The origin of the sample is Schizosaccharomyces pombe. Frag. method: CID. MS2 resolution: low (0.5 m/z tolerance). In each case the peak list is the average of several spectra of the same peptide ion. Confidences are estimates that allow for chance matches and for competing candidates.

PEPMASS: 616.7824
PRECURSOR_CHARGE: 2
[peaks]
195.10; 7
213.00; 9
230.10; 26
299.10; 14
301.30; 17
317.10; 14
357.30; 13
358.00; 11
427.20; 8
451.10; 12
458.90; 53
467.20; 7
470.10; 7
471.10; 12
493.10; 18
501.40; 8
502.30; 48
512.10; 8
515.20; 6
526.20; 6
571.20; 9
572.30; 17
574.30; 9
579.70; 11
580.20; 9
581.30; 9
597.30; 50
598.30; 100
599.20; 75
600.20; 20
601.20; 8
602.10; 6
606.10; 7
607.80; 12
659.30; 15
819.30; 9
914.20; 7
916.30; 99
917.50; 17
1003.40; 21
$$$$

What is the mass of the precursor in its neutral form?
1231.550 Da. Working: subtract the proton mass 1.00728 from the m/z, then multiply by 2.

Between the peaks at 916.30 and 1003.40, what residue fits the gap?
Delta = 87.10; match: serine (S) (residue mass 87.03).

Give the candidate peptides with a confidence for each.
NDSPC[Carbamidomethyl]GSTIGPK
ID confidence: 99%
Alternative assignments: -

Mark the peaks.
y9 (916.30), y9 2+ (458.90), y10 2+ (502.30), b2 (230.10), y10 (1003.40), y3 (301.30), y7 (659.30), b3 (317.10), b3-H2O (299.10), prec-H2O 2+ (607.80), b8 or y8 (819.30), b2-NH3 (213.00), b5 (574.30), b9-H2O (914.20), y5 (515.20)